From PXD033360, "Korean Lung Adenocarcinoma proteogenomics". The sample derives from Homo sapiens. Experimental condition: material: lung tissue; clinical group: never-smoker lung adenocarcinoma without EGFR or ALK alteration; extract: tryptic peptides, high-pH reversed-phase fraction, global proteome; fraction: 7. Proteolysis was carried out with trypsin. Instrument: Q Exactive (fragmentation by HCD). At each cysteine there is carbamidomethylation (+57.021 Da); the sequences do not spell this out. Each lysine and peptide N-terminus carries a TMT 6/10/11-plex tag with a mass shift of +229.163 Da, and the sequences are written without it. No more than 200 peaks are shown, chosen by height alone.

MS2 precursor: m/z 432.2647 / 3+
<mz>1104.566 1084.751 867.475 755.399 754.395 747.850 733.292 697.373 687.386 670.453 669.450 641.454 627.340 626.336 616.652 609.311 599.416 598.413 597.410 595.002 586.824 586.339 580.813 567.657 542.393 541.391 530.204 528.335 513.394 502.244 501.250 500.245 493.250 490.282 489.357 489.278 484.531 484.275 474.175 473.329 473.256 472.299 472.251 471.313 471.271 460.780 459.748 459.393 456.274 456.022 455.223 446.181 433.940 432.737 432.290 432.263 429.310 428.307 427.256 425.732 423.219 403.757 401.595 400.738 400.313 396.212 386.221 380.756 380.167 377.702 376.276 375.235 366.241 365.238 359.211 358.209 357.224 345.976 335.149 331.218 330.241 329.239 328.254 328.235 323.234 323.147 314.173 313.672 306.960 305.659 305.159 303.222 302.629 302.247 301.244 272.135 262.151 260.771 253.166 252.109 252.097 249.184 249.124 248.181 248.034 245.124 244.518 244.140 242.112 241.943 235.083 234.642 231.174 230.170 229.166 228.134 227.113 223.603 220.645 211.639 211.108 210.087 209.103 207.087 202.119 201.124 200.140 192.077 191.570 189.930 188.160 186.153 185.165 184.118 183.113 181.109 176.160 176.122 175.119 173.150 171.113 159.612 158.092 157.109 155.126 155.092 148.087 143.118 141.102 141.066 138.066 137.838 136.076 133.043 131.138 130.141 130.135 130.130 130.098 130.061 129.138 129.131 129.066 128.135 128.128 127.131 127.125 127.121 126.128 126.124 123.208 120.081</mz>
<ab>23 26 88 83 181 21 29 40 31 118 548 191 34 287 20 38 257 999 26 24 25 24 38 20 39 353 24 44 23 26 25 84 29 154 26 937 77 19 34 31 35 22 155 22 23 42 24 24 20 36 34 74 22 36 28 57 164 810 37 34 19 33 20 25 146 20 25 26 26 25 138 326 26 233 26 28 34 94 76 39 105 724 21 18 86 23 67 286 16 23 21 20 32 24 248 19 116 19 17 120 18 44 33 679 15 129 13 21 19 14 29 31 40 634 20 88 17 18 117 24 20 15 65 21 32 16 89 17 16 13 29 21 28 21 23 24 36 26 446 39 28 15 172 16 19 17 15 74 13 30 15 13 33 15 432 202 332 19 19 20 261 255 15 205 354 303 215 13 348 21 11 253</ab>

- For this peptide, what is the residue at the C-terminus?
  Arginine, i.e. R.

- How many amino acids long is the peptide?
  It has 10 residues.

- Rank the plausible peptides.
  VVLGAHNLSR
Estimated confidence: near certain

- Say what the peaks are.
  126.124 -> tag reporter, 126.128 -> tag reporter, 127.121 -> tag reporter, 127.125 -> tag reporter, 127.131 -> tag reporter, 128.128 -> tag reporter, 128.135 -> tag reporter, 129.066 -> GA internal, 129.131 -> tag reporter, 129.138 -> tag reporter, 130.130 -> tag reporter, 130.135 -> tag reporter, 130.141 -> tag reporter, 131.138 -> tag reporter, 143.118 -> LG-CO internal, 157.109 -> y1-H2O, 158.092 -> y1-NH3, 171.113 -> LG internal, 175.119 -> y1, 176.122 -> y1 13C, 181.109 -> AH-CO internal, 183.113 -> LS-H2O internal, 200.140 -> NL-CO internal, 201.124 -> LS internal, 209.103 -> AH internal, 228.134 -> NL internal, 230.170 -> intact tag, 231.174 -> intact tag 13C, 244.140 -> y2-H2O, 245.124 -> y2-NH3, 252.109 -> HN internal, 262.151 -> y2, 301.244 -> a1, 302.247 -> a1 13C, 305.159 -> y5-NH3²⁺, 313.672 -> y5²⁺, 314.173 -> y5²⁺ 13C, 323.147 -> AHN internal, 329.239 -> b1, 330.241 -> b1 13C, 357.224 -> y3-H2O, 358.209 -> y3-NH3, 375.235 -> y3, 377.702 -> y7²⁺, 380.167 -> GAHN internal, 400.313 -> a2, 403.757 -> b6²⁺, 425.732 -> y8-NH3²⁺, 428.307 -> b2, 429.310 -> b2 13C, 432.263 -> p³⁺, 460.780 -> b7²⁺, 471.271 -> y4-H2O, 472.251 -> y4-NH3, 473.256 -> y4-NH3 13C, 489.278 -> y4, 490.282 -> y4 13C, 513.394 -> a3, 541.391 -> b3, 542.393 -> b3 13C, 598.413 -> b4, 599.416 -> b4 13C, 609.311 -> y5-NH3, 626.336 -> y5, 627.340 -> y5 13C, 641.454 -> a5, 669.450 -> b5, 670.453 -> b5 13C, 697.373 -> y6, 754.395 -> y7, 755.399 -> y7 13C, 867.475 -> y8

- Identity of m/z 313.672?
  That's y5²⁺ at m/z 313.672, in other words the last 5 residues (HNLSR), charge 2+.

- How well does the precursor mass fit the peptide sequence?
  Calculated m/z 432.2646 implies an error of +0.2 ppm.